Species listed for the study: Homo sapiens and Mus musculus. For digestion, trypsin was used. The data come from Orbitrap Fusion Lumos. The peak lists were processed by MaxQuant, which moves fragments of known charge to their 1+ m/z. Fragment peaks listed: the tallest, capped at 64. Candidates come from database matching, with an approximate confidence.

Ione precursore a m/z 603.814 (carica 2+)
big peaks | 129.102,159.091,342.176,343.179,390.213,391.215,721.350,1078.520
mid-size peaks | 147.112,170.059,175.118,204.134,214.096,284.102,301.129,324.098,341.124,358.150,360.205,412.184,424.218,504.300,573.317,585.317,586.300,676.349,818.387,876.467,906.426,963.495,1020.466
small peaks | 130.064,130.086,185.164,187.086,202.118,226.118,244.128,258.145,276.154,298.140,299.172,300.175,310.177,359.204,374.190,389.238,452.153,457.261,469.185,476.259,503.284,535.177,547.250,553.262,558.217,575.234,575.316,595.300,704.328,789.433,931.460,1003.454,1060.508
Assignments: y1 +K = 147.11; y2 +E = 276.15; y3 +L = 389.24; y6 +TGE = 676.35; y7 +I = 789.43; y8 +S = 876.47; y9 +S = 963.50; y10 +D = 1078.52; b2 +KD = 244.13; b8 = 818.39; b10 +LE = 1060.51; y1-H2O = 129.10; y1-NH3 = 130.09; y2-H2O = 258.15; b2-H2O = 226.12; precursor-NH3++ = 595.30
Candidate: KDSSITGELEK (99%)
Molecular formula: C50H87N13O21 | Theoretical neutral mass: 1205.6139 Da | Bonds covered: 8 of 10 | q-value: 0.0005 | Species: Mus musculus | Measured neutral mass: 1205.613 Da | Stretches of unproven order: T6-E8